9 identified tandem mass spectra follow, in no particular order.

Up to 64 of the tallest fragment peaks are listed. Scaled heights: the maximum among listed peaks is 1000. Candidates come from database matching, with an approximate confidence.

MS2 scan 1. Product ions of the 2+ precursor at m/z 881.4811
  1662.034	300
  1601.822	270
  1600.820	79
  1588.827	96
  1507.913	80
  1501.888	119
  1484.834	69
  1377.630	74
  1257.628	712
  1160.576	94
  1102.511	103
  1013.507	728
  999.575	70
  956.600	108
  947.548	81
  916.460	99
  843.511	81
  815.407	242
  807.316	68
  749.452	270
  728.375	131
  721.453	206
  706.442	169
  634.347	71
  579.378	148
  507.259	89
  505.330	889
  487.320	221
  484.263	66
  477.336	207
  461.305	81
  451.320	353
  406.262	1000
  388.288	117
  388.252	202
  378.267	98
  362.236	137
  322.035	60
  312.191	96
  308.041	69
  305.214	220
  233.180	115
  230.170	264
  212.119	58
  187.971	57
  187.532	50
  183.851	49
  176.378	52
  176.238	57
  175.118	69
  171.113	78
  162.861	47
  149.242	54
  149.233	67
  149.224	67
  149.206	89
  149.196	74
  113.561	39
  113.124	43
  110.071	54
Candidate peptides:
1. [+304.2071]-TVPFPTSC[+45.9877]QK[+304.2071] (90%)
Peak identities:
- 305.214: tag ion
- 378.267: a1
- 406.262: b1
- 451.320: y1
- 477.336: a2
- 487.320: b2-H2O
- 505.330: b2
- 507.259: y6++
- 579.378: y2
- 721.453: a4
- 728.375: y3
- 749.452: b4
- 815.407: y4
- 916.460: y5
- 947.548: b6
- 1013.507: y6
- 1160.576: y7
- 1257.628: y8

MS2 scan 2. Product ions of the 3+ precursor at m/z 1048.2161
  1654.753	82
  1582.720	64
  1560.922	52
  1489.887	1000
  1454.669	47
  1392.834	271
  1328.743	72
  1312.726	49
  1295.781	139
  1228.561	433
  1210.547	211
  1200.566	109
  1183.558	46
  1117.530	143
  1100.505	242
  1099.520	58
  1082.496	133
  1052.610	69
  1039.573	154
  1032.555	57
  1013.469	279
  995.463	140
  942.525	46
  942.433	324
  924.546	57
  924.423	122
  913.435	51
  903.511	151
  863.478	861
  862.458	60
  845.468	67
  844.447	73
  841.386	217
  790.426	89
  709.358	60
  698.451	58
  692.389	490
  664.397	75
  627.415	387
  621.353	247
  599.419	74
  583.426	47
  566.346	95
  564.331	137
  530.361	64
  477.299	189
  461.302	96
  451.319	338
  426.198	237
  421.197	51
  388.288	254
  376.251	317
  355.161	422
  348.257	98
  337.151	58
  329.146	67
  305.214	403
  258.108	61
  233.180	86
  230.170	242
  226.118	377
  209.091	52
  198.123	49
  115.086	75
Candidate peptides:
1. [+304.2071]-ATSGAC[+45.9877]TASQPQEAPPK[+304.2071]PAEDK[+304.2071] (90%)
Peak identities:
- 198.123: internal-QP-CO
- 226.118: internal-QP
- 258.108: internal-QE
- 305.214: tag ion
- 329.146: internal-QEA
- 337.151: internal-PQE-H2O
- 348.257: a1
- 355.161: internal-PQE
- 376.251: b1
- 426.198: internal-PQEA
- 451.319: y1
- 477.299: b2
- 530.361: internal-PK[+304.2071]
- 564.331: b3
- 566.346: y2
- 621.353: b4
- 627.415: internal-PPK[+304.2071]
- 664.397: a5
- 692.389: b5
- 698.451: internal-APPK[+304.2071]
- 841.386: b6
- 845.468: y5-H2O
- 863.478: y5
- 924.423: b7-H2O
- 924.546: internal-PPK[+304.2071]PAE
- 942.433: b7
- 942.525: internal-PK[+304.2071]PAED
- 995.463: b8-H2O
- 1013.469: b8
- 1082.496: b9-H2O
- 1100.505: b9
- 1200.566: a10
- 1210.547: b10-H2O
- 1228.561: b10
- 1295.781: y6
- 1392.834: y7
- 1489.887: y8
- 1560.922: y9
- 1582.720: b13

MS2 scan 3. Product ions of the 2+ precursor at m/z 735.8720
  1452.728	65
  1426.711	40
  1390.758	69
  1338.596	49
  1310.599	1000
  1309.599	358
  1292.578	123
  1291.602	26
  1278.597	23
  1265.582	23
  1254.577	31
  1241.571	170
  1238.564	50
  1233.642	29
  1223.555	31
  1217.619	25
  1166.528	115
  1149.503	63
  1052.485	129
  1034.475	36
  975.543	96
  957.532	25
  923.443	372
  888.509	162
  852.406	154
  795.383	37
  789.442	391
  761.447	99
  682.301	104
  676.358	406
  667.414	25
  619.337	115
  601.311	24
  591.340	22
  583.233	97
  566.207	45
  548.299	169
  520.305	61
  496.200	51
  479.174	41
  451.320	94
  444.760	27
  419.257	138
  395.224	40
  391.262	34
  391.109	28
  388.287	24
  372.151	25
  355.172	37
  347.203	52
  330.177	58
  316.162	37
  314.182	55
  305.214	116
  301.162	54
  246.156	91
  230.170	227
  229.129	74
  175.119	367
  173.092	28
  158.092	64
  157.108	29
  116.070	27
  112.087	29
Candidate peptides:
1. [+304.2071]-NEAGIVSC[+45.9877]TAR (90%)
Peak identities:
- 112.087: imm. R-NH3
- 157.108: y1-H2O
- 158.092: y1-NH3
- 173.092: internal-TA
- 175.119: y1
- 229.129: y2-NH3
- 246.156: y2
- 305.214: tag ion
- 330.177: y3-NH3
- 347.203: y3
- 391.262: a1
- 419.257: b1
- 479.174: y4-NH3
- 496.200: y4
- 520.305: a2
- 548.299: b2
- 566.207: y5-NH3
- 583.233: y5
- 591.340: a3
- 619.337: b3
- 676.358: b4
- 682.301: y6
- 761.447: a5
- 789.442: b5
- 795.383: y7
- 852.406: y8
- 888.509: b6
- 923.443: y9
- 957.532: b7-H2O
- 975.543: b7
- 1034.475: y10-H2O
- 1052.485: y10

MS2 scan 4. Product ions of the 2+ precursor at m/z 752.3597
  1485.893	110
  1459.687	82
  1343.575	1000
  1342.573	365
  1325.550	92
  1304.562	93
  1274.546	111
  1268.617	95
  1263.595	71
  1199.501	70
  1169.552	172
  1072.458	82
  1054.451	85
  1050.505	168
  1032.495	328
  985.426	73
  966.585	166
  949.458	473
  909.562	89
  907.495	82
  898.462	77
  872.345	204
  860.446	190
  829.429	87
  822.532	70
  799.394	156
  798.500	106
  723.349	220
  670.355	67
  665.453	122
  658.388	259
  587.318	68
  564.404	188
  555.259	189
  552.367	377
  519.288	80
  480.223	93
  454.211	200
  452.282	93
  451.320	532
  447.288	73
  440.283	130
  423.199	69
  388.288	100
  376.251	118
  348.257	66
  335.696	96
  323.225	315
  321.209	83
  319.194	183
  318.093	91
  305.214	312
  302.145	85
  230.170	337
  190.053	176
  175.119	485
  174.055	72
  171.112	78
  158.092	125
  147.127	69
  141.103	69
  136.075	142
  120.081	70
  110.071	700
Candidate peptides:
1. [+304.2071]-C[+45.9877]TPAC[+45.9877]ISLGSR (90%)
Peak identities:
- 158.092: y1-NH3
- 175.119: y1
- 302.145: y3-NH3
- 305.214: tag ion
- 318.093: internal-PAC[+45.9877]
- 454.211: b1
- 519.288: y5
- 555.259: b2
- 723.349: b4
- 872.345: b5
- 949.458: y9
- 985.426: b6
- 1032.495: y10-H2O
- 1050.505: y10
- 1054.451: b7-H2O
- 1072.458: b7

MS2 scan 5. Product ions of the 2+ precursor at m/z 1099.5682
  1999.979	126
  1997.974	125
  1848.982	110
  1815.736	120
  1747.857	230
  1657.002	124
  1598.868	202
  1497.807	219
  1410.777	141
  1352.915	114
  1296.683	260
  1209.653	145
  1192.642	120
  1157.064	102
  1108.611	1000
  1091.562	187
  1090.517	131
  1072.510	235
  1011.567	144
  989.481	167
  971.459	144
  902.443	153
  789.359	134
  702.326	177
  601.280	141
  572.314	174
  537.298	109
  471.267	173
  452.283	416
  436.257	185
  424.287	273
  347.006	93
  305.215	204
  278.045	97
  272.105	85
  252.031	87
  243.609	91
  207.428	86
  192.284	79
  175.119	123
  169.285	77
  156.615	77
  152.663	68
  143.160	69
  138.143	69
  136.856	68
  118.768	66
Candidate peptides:
1. [+304.2071]-FC[+45.9877]TSLSTPPLQTTGPAAR (90%)
Peak identities:
- 175.119: y1
- 305.215: tag ion
- 424.287: a1
- 436.257: internal-PPLQ
- 452.283: b1
- 471.267: y5
- 572.314: y6
- 601.280: b2
- 702.326: b3
- 789.359: b4
- 902.443: b5
- 971.459: b6-H2O
- 989.481: b6
- 1011.567: y10
- 1072.510: b7-H2O
- 1090.517: b7
- 1108.611: y11
- 1192.642: y12-NH3
- 1209.653: y12
- 1296.683: y13

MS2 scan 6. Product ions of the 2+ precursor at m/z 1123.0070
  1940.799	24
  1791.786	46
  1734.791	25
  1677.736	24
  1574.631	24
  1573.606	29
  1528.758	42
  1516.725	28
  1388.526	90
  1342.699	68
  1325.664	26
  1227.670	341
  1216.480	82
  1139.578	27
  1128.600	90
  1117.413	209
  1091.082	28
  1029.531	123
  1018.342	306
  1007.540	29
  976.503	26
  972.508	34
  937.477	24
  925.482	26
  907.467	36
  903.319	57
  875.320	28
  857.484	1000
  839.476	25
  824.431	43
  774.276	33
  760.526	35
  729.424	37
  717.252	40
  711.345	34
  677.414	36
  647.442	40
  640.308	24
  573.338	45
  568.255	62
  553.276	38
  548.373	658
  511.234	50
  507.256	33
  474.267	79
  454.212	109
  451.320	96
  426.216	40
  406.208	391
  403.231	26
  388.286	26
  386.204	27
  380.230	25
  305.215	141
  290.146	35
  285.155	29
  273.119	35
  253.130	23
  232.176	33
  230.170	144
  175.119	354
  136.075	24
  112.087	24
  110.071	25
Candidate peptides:
1. [+304.2071]-C[+45.9877]GGC[+45.9877]GEDVVGDGAGVVALDR (90%)
Peak identities:
- 112.087: imm. R-NH3
- 175.119: y1
- 273.119: y2-NH3
- 285.155: internal-GAGV
- 290.146: y2
- 305.215: tag ion
- 386.204: y3-NH3
- 403.231: y3
- 426.216: a1
- 454.212: b1
- 474.267: y4
- 511.234: b2
- 568.255: b3
- 573.338: y5
- 717.252: b4
- 729.424: y7
- 774.276: b5
- 839.476: y9-H2O
- 857.484: y9
- 875.320: a6
- 903.319: b6
- 972.508: y10
- 1018.342: b7
- 1029.531: y11
- 1117.413: b8
- 1128.600: y12
- 1216.480: b9
- 1227.670: y13
- 1325.664: y14-NH3
- 1342.699: y14
- 1388.526: b11
- 1528.758: y16
- 1573.606: b14
- 1734.791: y18
- 1791.786: y19

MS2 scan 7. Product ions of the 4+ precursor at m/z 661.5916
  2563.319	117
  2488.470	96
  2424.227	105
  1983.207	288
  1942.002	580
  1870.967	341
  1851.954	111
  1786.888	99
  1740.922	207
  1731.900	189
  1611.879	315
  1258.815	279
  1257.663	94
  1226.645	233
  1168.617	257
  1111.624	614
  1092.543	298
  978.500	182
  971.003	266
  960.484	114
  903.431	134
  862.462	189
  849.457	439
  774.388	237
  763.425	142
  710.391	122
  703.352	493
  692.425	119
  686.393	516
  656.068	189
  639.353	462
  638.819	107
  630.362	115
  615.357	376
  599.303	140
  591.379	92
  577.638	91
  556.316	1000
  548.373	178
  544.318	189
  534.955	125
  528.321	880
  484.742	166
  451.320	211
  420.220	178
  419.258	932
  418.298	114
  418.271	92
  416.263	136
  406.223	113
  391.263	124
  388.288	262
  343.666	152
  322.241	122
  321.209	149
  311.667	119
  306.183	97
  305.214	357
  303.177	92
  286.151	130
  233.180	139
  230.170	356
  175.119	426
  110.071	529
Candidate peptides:
1. [+304.2071]-NHM[+15.9949]AEESK[+304.2071]NEYAAQLQR (99%)
Mods: a TMTpro tag on the N-terminus, oxidation on M3 and a TMTpro tag on K8; Monoisotopic mass: 2642.3368 Da; Error: +0.2 ppm; Cleavages seen: 15 of 16
Peak identities:
- 110.071: imm. H
- 175.119: y1
- 286.151: y2-NH3
- 303.177: y2
- 305.214: tag ion
- 343.666: b3-NH3++
- 391.263: a1
- 416.263: y3
- 419.258: b1
- 528.321: a2
- 544.318: y4
- 556.316: b2
- 615.357: y5
- 639.353: b3-CH4SO
- 686.393: y6
- 703.352: b3
- 710.391: b4-CH4SO
- 763.425: internal-ESK[+304.2071]N
- 774.388: b4
- 849.457: y7
- 903.431: b5
- 960.484: y8-H2O
- 971.003: y14++
- 978.500: y8
- 1092.543: y9
- 1611.879: y11
- 1740.922: y12
- 1851.954: y13-H2O

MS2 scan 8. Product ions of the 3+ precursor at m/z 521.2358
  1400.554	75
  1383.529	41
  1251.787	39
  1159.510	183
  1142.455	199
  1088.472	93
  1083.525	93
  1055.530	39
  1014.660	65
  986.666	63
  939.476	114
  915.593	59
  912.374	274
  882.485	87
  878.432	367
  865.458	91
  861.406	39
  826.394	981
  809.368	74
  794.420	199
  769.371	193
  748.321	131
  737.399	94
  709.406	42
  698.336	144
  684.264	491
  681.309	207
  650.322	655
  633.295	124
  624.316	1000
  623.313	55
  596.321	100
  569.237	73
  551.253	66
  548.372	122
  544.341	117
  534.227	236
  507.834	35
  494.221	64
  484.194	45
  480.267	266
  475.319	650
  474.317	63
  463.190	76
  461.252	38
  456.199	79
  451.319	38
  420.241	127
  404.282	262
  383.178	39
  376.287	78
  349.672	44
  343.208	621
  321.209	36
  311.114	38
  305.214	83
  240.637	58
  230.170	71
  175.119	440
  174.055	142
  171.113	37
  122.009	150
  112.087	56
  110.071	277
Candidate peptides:
1. [+304.2071]-DC[+45.9877]DLDVAC[+45.9877]RR (90%)
Peak identities:
- 112.087: imm. R-NH3
- 175.119: y1
- 305.214: tag ion
- 383.178: y6++
- 420.241: b1
- 463.190: y3-NH3
- 534.227: y4-NH3
- 551.253: y4
- 569.237: b2
- 633.295: y5-NH3
- 650.322: y5
- 684.264: b3
- 748.321: y6-NH3
- 861.406: y7-NH3
- 878.432: y7
- 912.374: b5
- 1142.455: y9

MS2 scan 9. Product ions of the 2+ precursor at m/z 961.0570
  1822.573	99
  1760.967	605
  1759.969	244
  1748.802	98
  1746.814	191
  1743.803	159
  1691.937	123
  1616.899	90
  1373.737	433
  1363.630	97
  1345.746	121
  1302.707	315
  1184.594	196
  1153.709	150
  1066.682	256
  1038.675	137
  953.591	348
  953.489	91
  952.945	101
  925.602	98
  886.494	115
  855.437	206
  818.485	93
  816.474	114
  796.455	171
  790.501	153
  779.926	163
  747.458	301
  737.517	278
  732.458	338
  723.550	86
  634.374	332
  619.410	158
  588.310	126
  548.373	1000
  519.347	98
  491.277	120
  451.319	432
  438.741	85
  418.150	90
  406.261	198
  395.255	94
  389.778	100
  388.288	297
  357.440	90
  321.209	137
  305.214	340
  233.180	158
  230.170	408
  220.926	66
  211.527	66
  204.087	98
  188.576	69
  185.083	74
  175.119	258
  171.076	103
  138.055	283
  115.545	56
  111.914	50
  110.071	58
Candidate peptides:
1. [+304.2071]-K[+304.2071]SELSC[+45.9877]APK[+304.2071] (90%)
Peak identities:
- 305.214: tag ion
- 451.319: y1
- 548.373: y2
- 619.410: y3
- 737.517: b1
- 855.437: y5
- 925.602: a3
- 953.591: b3
- 1038.675: a4
- 1066.682: b4
- 1153.709: b5
- 1184.594: y8
- 1302.707: b6
- 1345.746: a7
- 1373.737: b7

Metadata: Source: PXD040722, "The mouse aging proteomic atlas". Sample: Mus musculus. The proteins had been digested by trypsin. The experiment used Orbitrap Fusion Lumos as its mass spectrometer.